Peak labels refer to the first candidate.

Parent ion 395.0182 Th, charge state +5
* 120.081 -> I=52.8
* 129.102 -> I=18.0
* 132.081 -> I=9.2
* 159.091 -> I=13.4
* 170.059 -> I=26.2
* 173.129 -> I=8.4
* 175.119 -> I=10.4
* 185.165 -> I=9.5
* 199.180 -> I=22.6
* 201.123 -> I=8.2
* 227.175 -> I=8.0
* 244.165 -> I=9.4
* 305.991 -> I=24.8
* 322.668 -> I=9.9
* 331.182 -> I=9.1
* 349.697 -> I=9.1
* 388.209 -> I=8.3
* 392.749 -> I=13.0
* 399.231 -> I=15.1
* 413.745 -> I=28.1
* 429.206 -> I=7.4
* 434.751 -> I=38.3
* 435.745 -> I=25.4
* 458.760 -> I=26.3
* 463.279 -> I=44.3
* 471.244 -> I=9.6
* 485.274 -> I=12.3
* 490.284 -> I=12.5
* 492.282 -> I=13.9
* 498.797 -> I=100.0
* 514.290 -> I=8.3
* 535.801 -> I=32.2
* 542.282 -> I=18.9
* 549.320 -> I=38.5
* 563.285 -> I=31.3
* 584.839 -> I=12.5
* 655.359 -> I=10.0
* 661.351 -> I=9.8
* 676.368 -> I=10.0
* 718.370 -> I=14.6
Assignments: 413.745 y6++; 463.279 y7++ +V; 498.797 y8++ +A; 549.320 y9++ +T; 584.839 y10++ +A; 471.244 b3 +WRQ; 542.282 b4 +A; 129.102 y1-H2O; 490.284 y8-NH3++; 429.206 b7-NH3++; 514.290 a4; 120.081 Imm-F; 159.091 Imm-W
Shortlist:
#1 WRQAFNATAVVRHMRK	90%
Molecular formula: C87H139N31O20S
Precursor mass error: +0.6 ppm
Bond coverage: 7 of 15
Observed mass: 1970.055 Da
Order not shown by the fragments: W1-Q3, F5-N6, V11-K16

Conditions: Sampled organism(s): Homo sapiens. The proteins were cleaved with trypsin. Fragmentation was carried out by HCD.